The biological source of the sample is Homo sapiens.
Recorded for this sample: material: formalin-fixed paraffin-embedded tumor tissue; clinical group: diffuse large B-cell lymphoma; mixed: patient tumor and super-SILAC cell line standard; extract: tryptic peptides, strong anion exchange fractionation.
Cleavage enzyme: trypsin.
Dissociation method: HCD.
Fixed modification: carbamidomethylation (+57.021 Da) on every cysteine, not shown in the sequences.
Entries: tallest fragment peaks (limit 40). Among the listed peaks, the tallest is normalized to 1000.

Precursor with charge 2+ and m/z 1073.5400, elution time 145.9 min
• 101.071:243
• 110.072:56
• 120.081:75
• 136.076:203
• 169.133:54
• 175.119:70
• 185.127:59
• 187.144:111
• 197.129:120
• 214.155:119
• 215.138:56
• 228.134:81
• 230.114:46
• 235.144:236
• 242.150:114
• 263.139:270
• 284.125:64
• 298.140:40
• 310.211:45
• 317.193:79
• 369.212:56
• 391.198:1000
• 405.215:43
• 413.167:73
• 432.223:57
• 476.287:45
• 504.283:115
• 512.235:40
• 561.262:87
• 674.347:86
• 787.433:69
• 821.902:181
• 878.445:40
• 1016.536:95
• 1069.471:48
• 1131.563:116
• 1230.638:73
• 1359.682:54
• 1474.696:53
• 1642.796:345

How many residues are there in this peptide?
Residue count: 19.

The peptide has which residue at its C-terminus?
It is arginine (R).

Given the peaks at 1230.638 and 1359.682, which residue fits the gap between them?
Delta = 129.044; match: glutamate (E) (residue mass 129.043).

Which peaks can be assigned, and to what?
b3 391.20
y15 1642.80
b2 263.14
imm(Q) 101.07
a2 235.14
imm(Y) 136.08
y15++ 821.90
internal QL-CO 214.16
y10 1131.56
b4 504.28
internal QL 242.15
y9 1016.54
y5 561.26
y6 674.35
internal VQ 228.13
y3 317.19
y11 1230.64
internal PADE 413.17
y1 175.12
y7 787.43
internal PAD 284.13
y4 432.22
y12 1359.68
y13 1474.70
internal TQ 230.11
a4 476.29
y16++ 878.45
internal PADEV 512.24

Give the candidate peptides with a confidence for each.
#1 YVQLPADEVDTQLLQ[+0.9840]DAAR (99%)

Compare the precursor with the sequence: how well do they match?
The theoretical value, m/z 1073.5368, yields a relative error of +3.0 ppm.

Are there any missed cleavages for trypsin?
Missed sites: 0.